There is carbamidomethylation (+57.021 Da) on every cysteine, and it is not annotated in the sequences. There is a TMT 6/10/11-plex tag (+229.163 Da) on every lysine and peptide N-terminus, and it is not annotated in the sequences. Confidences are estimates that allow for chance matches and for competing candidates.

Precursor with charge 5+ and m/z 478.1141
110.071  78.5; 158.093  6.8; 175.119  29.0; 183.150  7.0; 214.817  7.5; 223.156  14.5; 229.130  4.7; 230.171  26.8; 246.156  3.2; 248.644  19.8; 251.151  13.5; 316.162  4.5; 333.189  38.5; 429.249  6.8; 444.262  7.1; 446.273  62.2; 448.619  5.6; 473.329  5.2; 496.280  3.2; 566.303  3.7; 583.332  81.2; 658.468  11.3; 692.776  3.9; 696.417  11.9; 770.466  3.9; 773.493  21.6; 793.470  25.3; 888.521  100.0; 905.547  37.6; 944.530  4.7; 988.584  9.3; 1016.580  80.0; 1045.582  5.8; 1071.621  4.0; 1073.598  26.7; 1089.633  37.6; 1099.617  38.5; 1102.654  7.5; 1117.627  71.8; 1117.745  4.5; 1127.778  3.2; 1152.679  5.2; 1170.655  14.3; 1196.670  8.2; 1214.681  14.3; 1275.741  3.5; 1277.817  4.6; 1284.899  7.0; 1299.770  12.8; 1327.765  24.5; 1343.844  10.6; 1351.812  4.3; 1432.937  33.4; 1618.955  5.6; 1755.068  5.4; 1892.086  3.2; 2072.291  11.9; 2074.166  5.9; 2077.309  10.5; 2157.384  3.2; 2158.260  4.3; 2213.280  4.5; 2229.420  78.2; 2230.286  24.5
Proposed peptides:
* LKSEADKPKPK, probability 0.60
Ions assigned:
- 473.329: y2 +PK
- 1284.899: y5 +KPK
- 1102.654: b6
- 770.466: b8-17^2
- 230.171: intact tag

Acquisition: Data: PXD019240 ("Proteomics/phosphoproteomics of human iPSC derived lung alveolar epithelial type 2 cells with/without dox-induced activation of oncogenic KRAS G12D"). In terms of species, the sample is from Homo sapiens. Digestion enzyme: trypsin. Acquisition was done on Q Exactive HF-X. Where isotope peaks gave a fragment's charge, it was converted to its singly charged m/z.